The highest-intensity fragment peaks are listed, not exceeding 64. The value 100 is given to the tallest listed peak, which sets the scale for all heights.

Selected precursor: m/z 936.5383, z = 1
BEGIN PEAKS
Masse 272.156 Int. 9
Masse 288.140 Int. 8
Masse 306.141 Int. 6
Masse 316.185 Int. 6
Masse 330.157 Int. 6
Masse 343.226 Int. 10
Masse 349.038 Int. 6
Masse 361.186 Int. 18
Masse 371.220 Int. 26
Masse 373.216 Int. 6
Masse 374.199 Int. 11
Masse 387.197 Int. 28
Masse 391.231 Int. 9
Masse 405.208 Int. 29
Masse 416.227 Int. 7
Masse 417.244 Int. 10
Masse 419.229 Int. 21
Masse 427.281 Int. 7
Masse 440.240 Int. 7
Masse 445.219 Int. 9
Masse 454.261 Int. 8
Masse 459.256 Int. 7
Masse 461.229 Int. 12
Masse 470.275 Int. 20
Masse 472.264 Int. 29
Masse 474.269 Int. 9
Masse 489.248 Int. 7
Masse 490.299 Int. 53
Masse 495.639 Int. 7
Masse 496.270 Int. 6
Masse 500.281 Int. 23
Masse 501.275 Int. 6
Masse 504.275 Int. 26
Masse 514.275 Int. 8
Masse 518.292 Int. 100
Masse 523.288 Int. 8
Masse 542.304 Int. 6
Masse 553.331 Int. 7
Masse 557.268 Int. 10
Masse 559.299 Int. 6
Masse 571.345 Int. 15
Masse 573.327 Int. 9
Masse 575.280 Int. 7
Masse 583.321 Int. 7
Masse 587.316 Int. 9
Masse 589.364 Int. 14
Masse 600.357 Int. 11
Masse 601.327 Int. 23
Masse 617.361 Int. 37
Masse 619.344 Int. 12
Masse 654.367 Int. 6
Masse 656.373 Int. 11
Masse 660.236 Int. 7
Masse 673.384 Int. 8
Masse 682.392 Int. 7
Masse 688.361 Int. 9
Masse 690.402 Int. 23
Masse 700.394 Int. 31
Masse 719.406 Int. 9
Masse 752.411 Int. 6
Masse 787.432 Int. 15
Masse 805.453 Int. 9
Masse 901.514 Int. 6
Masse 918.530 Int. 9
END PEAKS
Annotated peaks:
  589.364 y6
  690.402 y7 +T
  405.208 b4
  518.292 b5 +I
  617.361 b6 +V
  805.453 b8 +TS
  571.345 y6-H2O
  387.197 b4-H2O
  500.281 b5-H2O
  700.394 b7-H2O
  787.432 b8-H2O
  490.299 a5
  918.530 prec-H2O
  272.156 internal TGI
  306.141 internal FTG
  419.229 internal FTGI
Top candidate: VFTGIVTSL
Reliability: near certain
Modifications: none
Calculated mass: 935.5328 Da
Intensity explained: 47%
Backbone bonds with an ion: 6 of 8
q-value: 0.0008
Protein: Cell cycle and apoptosis regulator protein 2 (CCAR2, Q8N163)
Residues: 57-65
Taxon: Homo sapiens
Order not shown by the fragments: V1-F2, T7-S8

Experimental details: This sample is of Homo sapiens origin. The study maps the HLA class I immunopeptidome of mesothelioma to find candidate vaccine antigens such as cancer-testis antigens, endogenous retrovirus peptides and modified peptides. This deposit holds four pleural effusion cell samples, one per patient with epithelioid mesothelioma, each analysed once; there is no control group. Sample details: material: pleural effusion cells; clinical group: epithelioid malignant pleural mesothelioma; extract: HLA class I peptides (W6/32 immunoprecipitation). The peptides were not produced by a protease digestion step. The mass spectrometer was Bruker Daltonics timsTOF series.